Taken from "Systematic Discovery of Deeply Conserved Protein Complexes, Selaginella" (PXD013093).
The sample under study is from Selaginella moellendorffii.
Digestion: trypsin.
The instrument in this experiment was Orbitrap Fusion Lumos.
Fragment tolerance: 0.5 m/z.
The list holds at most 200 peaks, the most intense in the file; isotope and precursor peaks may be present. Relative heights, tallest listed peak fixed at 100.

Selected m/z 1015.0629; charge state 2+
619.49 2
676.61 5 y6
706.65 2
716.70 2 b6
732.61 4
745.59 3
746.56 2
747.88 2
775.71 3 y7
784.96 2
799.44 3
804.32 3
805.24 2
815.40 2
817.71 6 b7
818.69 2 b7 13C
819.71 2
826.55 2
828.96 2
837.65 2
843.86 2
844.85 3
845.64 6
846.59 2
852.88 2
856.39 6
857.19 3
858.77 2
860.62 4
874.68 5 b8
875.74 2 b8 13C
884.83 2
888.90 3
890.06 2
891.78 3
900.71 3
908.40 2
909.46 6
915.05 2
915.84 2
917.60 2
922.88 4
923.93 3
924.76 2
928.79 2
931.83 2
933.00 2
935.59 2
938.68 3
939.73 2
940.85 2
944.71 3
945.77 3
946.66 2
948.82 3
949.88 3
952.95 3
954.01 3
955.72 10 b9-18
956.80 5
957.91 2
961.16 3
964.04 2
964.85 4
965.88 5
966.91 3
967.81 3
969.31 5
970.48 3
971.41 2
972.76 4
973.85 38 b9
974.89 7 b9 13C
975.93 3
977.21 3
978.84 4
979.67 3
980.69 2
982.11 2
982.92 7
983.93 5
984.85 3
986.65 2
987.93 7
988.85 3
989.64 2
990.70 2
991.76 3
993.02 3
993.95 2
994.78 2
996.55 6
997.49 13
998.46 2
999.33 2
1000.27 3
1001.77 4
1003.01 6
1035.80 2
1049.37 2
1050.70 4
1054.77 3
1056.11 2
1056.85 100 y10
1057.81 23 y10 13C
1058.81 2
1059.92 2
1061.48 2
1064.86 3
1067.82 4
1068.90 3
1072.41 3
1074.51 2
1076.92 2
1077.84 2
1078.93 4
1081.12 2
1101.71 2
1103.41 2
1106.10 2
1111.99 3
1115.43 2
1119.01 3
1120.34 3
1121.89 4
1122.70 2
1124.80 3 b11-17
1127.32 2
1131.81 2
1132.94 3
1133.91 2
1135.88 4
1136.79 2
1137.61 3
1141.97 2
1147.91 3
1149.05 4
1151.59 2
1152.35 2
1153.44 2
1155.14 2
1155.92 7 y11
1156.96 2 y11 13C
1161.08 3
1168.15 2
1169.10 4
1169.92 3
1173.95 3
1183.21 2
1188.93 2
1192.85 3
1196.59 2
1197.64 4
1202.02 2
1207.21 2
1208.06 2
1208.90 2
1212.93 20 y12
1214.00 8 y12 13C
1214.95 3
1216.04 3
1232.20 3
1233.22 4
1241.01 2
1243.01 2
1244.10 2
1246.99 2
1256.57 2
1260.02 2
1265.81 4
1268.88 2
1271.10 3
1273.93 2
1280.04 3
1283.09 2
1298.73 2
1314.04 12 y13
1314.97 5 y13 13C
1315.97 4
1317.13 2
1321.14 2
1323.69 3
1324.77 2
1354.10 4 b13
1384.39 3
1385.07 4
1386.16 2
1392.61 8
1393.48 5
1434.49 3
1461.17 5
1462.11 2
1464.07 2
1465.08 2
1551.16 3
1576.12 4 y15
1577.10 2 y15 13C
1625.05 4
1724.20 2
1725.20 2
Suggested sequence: VILQDFTGVPALVDLAAMR
Estimated probability: 99%
Other contenders: n/a
Modified residues: none
Molecular formula: C92H153N23O26S
Monoisotopic mass: 2028.1078 Da
Intensity explained: 35%
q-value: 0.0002